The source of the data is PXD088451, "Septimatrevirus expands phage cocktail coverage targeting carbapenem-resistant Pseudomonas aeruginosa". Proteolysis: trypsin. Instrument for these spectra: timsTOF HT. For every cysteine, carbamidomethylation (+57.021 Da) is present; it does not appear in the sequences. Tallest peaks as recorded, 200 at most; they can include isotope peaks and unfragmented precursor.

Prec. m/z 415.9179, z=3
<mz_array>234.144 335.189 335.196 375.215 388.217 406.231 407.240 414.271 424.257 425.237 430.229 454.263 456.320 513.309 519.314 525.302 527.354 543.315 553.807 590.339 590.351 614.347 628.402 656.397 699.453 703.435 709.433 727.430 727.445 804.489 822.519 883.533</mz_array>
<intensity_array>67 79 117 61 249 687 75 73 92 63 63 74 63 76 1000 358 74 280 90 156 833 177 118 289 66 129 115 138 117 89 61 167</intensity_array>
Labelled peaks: 234.144 (y2+) | 335.189 (y3+) | 388.217 (y4-H2O+) | 406.231 (y4+) | 424.257 (b4-H2O+) | 425.237 (b4-NH3+) | 456.320 (internal KITL) | 519.314 (y5+) | 525.302 (b5-H2O+) | 543.315 (b5+) | 590.351 (y6+) | 628.402 (a6+) | 656.397 (b6+) | 703.435 (y7+) | 709.433 (b7-H2O+) | 727.430 (b7+) | 804.489 (y8+) | 822.519 (b8-H2O+)
Proposed sequence: AEKITLALATSK - 99%
Formula: C55H100N14O18
Calculated monoisotopic mass: 1244.7340 Da
Mass error: -1.7 ppm
Matched intensity: 77%
Neutral mass: 1244.732 Da
Stretches of unproven order: A1-I4, S11-K12